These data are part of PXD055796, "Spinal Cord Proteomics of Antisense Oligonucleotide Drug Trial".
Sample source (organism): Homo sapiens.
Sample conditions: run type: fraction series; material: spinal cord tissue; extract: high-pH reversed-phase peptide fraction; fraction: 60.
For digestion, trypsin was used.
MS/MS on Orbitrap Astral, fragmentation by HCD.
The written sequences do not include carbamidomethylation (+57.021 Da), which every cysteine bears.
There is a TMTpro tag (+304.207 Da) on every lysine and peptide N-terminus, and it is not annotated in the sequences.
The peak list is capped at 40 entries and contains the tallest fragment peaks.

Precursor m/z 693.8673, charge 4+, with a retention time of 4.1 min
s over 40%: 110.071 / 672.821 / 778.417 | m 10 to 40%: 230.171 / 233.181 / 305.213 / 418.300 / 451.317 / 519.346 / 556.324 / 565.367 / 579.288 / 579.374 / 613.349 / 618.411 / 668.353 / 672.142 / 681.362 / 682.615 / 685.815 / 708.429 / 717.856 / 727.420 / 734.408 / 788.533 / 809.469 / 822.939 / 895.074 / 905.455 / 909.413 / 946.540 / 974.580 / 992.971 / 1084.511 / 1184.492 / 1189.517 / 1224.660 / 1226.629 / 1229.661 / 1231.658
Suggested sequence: ITVVAGEHNIEETEHTEQK
Probability: 0.99
Other contenders: none
Mods: only the fixed ones; Chemical formula: C107[13C]14H196N28[15N]4O41; From protein: Coagulation factor IX (F9, P00740); Residues: 275-293; Organism: Homo sapiens
Labelled peaks: 451.317: y1 | 579.374: y2 | 708.429: y3 | 809.469: y4 | 946.540: y5 | 717.856: y9^2 | 992.971: y14^2 | 418.300: b1 | 519.346: b2 | 618.411: b3 | 788.533: b5 | 974.580: b7 | 556.324: b8^2 | 613.349: b9^2 | 734.408: b11^2 | 905.455: b14-17^2 | 110.071: imm. H | 305.213: cleaved tag